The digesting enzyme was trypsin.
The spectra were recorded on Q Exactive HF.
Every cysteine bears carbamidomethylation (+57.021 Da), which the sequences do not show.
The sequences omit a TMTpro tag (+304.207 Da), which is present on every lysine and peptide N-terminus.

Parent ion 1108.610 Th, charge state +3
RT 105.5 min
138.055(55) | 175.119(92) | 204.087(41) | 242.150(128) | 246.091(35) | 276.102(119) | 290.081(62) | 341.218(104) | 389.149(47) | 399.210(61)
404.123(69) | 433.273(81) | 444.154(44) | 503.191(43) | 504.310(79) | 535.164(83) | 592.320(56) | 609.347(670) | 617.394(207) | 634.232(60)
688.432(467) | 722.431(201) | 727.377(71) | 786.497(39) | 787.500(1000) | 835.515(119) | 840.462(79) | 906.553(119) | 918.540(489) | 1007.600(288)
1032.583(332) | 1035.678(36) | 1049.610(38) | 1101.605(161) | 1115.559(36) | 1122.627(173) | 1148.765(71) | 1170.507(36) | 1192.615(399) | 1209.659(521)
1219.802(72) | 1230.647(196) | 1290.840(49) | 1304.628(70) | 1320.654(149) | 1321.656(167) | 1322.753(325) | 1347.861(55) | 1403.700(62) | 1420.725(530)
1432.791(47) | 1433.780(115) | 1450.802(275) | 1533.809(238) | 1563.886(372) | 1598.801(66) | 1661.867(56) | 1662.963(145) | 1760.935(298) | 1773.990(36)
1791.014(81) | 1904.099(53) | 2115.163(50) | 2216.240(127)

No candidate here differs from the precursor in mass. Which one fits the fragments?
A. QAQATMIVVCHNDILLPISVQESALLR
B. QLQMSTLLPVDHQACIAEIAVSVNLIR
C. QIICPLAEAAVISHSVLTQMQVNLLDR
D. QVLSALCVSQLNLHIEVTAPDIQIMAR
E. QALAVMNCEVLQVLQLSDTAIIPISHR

QALAVMNCEVLQVLQLSDTAIIPISHR, candidate E. Matches among the b and y ions: 3 for A, 2 for B, 2 for C, 2 for D and 29 for E.

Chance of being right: 99%
Assignments: 787.500 is b5 | 609.347 is y5 | 1420.725 is b10 | 1209.659 is y11 | 918.540 is b6 | 688.432 is b4 | 1192.615 is b8 | 1563.886 is y14 | 1032.583 is b7 | 1322.753 is y12 | 1760.935 is b13 | 1007.600 is y9 | 1450.802 is y13 | 1533.809 is b11 | 617.394 is b3 | 722.431 is y6 | 1122.627 is y10 | 1321.656 is b9 | 1662.963 is y15 | 242.150 is internal LQ | 906.553 is y8 | 835.515 is y7 | 1433.780 is y13-NH3 | 341.218 is internal VLQ | 175.119 is y1 | 535.164 is internal MNCE | 433.273 is b1 | 1791.014 is y16 | 504.310 is b2 | 1304.628 is b9-NH3 | 404.123 is internal NCE | 1403.700 is b10-NH3 | 290.081 is internal CE | 399.210 is y3 | 1661.867 is b12 | 592.320 is y5-NH3 | 1904.099 is y17 | 2115.163 is b16 | 1432.791 is y13-H2O | 389.149 is internal CEV | 503.191 is internal NCEV | 1773.990 is y16-NH3 | 246.091 is internal MN